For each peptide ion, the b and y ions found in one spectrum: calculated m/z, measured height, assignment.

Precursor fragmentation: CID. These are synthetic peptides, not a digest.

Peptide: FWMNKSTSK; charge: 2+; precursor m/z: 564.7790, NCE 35
234.145 2 y2
332.685 1 y6^2
334.155 36 b2
335.193 10 y3
354.170 2 b5^2
397.686 1 b6^2
398.205 4 y7^2
422.225 9 y4
448.210 1 b7^2
465.195 4 b3
491.245 31 y8^2
491.726 31 b8^2
550.320 6 y5
579.238 2 b4
664.362 24 y6
707.333 2 b5
794.365 3 b6
795.403 100 y7
895.413 3 b7
981.482 9 y8
982.445 9 b8

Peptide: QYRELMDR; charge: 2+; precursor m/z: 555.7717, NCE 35
175.119 48 y1
289.140 1 b4^2
290.146 5 y2
292.129 2 b2
410.211 11 y6^2
411.202 3 b6^2
421.186 13 y3
448.230 7 b3
468.716 5 b7^2
491.742 22 y7^2
534.270 52 y4
577.273 11 b4
663.313 15 y5
690.357 5 b5
819.414 1 y6
821.397 7 b6
936.424 100 b7
982.477 2 y7

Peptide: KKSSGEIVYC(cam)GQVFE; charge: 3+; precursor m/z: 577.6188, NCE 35
257.197 1 b2
295.129 11 y2
309.166 1 b6^2
344.229 1 b3
365.708 2 b7^2
394.197 1 y3
415.243 6 b8^2
431.261 1 b4
488.283 1 b5
496.774 2 b9^2
522.256 1 y4
605.300 1 b11^2
617.325 1 b6
669.330 6 b12^2
718.864 73 b13^2
730.409 4 b7
739.308 2 y6
792.398 100 b14^2
801.877 2 y14^2
829.478 1 b8
902.371 3 y7
992.541 1 b9
1001.440 1 y8
1114.524 1 y9
1152.572 1 b10

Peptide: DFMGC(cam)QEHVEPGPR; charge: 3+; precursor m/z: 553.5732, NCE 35
165.100 1 y3^2
175.119 2 y1
213.627 1 y4^2
263.103 16 b2
272.172 1 y2
278.148 1 y5^2
394.143 5 b3
396.212 2 y7^2
426.246 6 y4
451.165 2 b4
460.733 2 y8^2
503.181 1 b8^2
524.762 2 y9^2
604.777 6 y10^2
611.195 1 b5
617.237 4 b10^2
633.288 53 y11^2
654.357 1 y6
665.763 1 b11^2
694.274 1 b12^2
698.808 100 y12^2
739.254 1 b6
772.343 1 y13^2
791.416 1 y7
868.296 1 b7
920.458 1 y8
1005.355 1 b8
1104.424 1 b9
1208.548 1 y10
1233.466 1 b10

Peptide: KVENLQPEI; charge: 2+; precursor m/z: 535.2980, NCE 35
228.171 3 b2
236.132 1 b4^2
261.145 2 y2
357.213 5 b3
358.197 83 y3
405.229 6 b7^2
469.751 22 b8^2
471.256 9 b4
486.256 32 y4
584.340 18 b5
599.340 4 y5
712.399 100 b6
713.383 39 y6
809.452 7 b7
842.425 4 y7
938.494 11 b8
941.494 4 y8

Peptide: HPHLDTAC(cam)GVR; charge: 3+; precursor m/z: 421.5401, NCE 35
166.108 1 y3^2
175.119 7 y1
186.593 1 b3^2
235.119 20 b2
243.135 5 b4^2
246.123 18 y4^2
274.187 4 y2
281.642 6 y5^2
300.648 56 b5^2
331.209 38 y3
332.166 15 y6^2
351.172 44 b6^2
372.178 27 b3
386.690 60 b7^2
389.679 4 y7^2
446.221 6 y8^2
466.706 11 b8^2
485.262 4 b4
491.239 100 y4
495.217 5 b9^2
514.751 17 y9^2
544.751 7 b10^2
562.277 26 y5
563.277 63 y10^2
600.289 5 b5
663.324 25 y6
701.337 6 b6
772.374 9 b7
778.351 8 y7
891.435 2 y8
932.404 1 b8
989.426 1 b9

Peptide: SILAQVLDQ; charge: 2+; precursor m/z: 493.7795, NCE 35
147.076 8 y1
201.123 2 b2
262.103 33 y2
314.207 12 b3
375.187 52 y3
385.245 19 b4
474.256 100 y4
513.303 58 b5
602.314 24 y5
612.372 64 b6
673.352 15 y6
725.456 42 b7
786.436 7 y7
840.483 33 b8

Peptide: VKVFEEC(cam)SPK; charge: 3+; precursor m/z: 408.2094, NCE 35
122.586 1 y2^2
147.113 3 y1
166.102 1 y3^2
228.171 20 b2
237.657 3 b4^2
244.166 15 y2
246.118 13 y4^2
302.179 32 b5^2
310.639 8 y5^2
327.239 5 b3
331.198 32 y3
366.700 41 b6^2
375.160 11 y6^2
446.715 6 b7^2
448.695 14 y7^2
474.307 12 b4
490.231 12 b8^2
491.228 79 y4
498.229 64 y8^2
538.758 1 b9^2
562.276 100 y9^2
603.350 17 b5
620.271 48 y5
732.393 6 b6
749.313 15 y6
892.423 1 b7
896.382 2 y7
979.455 1 b8
995.450 1 y8

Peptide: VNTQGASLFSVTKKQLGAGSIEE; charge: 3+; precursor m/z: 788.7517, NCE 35
277.103 1 y2
315.166 2 b3
390.187 1 y3
443.225 1 b4
477.219 1 y4
500.246 1 b5
516.272 1 y10^2
534.241 1 y5
571.283 1 b6
580.320 1 y11^2
605.278 1 y6
630.843 1 y12^2
658.315 1 b7
662.299 4 y7
667.359 1 b13^2
680.378 1 y13^2
723.894 3 y14^2
731.407 1 b14^2
771.400 3 b8
775.383 1 y8
795.436 1 b15^2
797.428 3 y15^2
851.978 2 b16^2
853.970 5 y16^2
880.489 1 b17^2
897.486 15 y17^2
903.442 1 y9
916.007 1 b18^2
918.468 1 b9
933.004 14 y18^2
944.518 1 b19^2
961.515 88 y19^2
988.034 1 b20^2
1005.500 1 b10
1025.544 39 y20^2
1031.537 1 y10
1044.576 6 b21^2
1076.068 100 y21^2
1104.568 1 b11
1109.097 7 b22^2
1133.090 9 y22^2
1159.632 1 y11
1205.616 1 b12
1260.679 1 y12
1333.711 1 b13
1359.748 1 y13
1446.780 1 y14
1461.806 1 b14

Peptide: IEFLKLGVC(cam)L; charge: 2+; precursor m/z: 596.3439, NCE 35
243.134 40 b2
292.133 23 y2
316.194 1 b5^2
345.204 2 y6^2
390.202 19 b3
391.201 7 y3
401.247 1 b7^2
448.222 7 y4
450.781 1 b8^2
475.281 24 y8^2
503.286 74 b4
530.797 34 b9^2
539.802 6 y9^2
561.307 21 y5
631.381 8 b5
689.401 36 y6
744.465 10 b6
801.487 9 b7
802.486 23 y7
900.555 29 b8
949.554 100 y8
1060.586 5 b9
1078.597 3 y9

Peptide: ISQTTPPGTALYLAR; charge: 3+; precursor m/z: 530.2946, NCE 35
175.119 3 y1
180.124 1 y3^2
201.123 5 b2
246.156 6 y2
261.655 9 y4^2
318.197 8 y5^2
329.182 2 b3
353.716 3 y6^2
359.240 14 y3
404.240 1 y7^2
430.230 33 b4
481.277 8 y9^2
522.303 100 y4
529.803 1 y10^2
531.277 1 b5
580.327 1 y11^2
628.330 4 b6
630.851 3 y12^2
635.388 12 y5
706.425 2 y6
725.383 1 b7
738.396 5 y14^2
782.404 1 b8
807.472 1 y7
864.494 1 y8
883.452 1 b9
954.489 1 b10
961.547 2 y9
1058.599 1 y10
1067.573 1 b11

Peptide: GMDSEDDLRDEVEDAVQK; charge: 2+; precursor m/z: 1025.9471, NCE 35
304.096 1 b3
374.240 5 y3
391.128 1 b4
445.277 34 y4
510.209 1 b9^2
520.171 1 b5
560.304 14 y5
567.722 1 b10^2
594.796 1 y10^2
632.243 1 b11^2
635.198 4 b6
651.338 20 y11^2
681.778 3 b12^2
689.346 10 y6
708.852 14 y12^2
746.299 2 b13^2
750.225 9 b7
766.365 13 y13^2
788.415 11 y7
803.812 9 b14^2
830.887 10 y14^2
839.331 14 b15^2
863.309 2 b8
874.403 100 y15^2
888.865 4 b16^2
917.457 19 y8
931.916 15 y16^2
952.894 4 b17^2
997.436 2 y17^2
1019.410 3 b9
1032.484 2 y9
1134.437 22 b10
1188.585 9 y10
1263.479 19 b11
1301.670 42 y11
1362.548 20 b12
1416.697 12 y12
1491.590 27 b13
1531.724 2 y13
1606.617 63 b14
1660.766 2 y14
1677.654 19 b15
1747.798 1 y15
1776.723 50 b16
1862.825 1 y16
1904.781 8 b17

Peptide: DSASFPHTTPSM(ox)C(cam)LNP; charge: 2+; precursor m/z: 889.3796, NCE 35
274.103 1 b3
343.198 1 y3
361.135 1 b4
422.185 1 b8^2
503.228 1 y4
508.204 2 b5
521.235 1 b10^2
564.751 1 b11^2
587.255 1 y10^2
605.257 1 b6
635.781 1 y11^2
638.269 1 b12^2
650.264 1 y5
709.316 5 y12^2
718.284 2 b13^2
737.296 1 y6
742.315 5 b7
752.832 7 y13^2
774.827 10 b14^2
788.350 4 y14^2
831.848 100 b15^2
831.866 100 y15^2
834.348 18 y7
843.363 4 b8
935.396 2 y8
944.411 22 b9
1036.444 1 y9
1041.464 1 b10
1128.496 2 b11
1173.503 1 y10
1270.555 10 y11
1275.531 6 b12
1417.624 2 y12
1435.562 1 b13
1504.656 1 y13
1548.646 14 b14
1575.693 1 y14
1662.689 1 b15
1662.725 1 y15

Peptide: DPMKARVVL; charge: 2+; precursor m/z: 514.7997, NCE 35
213.087 1 b2
231.170 1 y2
236.615 1 b4^2
272.133 1 b5^2
279.192 1 y5^2
330.239 1 y3
343.240 3 y6^2
344.127 2 b3
350.184 1 b6^2
399.718 3 b7^2
408.760 7 y7^2
449.252 12 b8^2
457.286 100 y8^2
472.222 1 b4
486.340 2 y4
543.260 1 b5
557.377 11 y5
685.472 13 y6
699.361 1 b6
798.429 1 b7
816.512 2 y7
897.497 1 b8
913.565 1 y8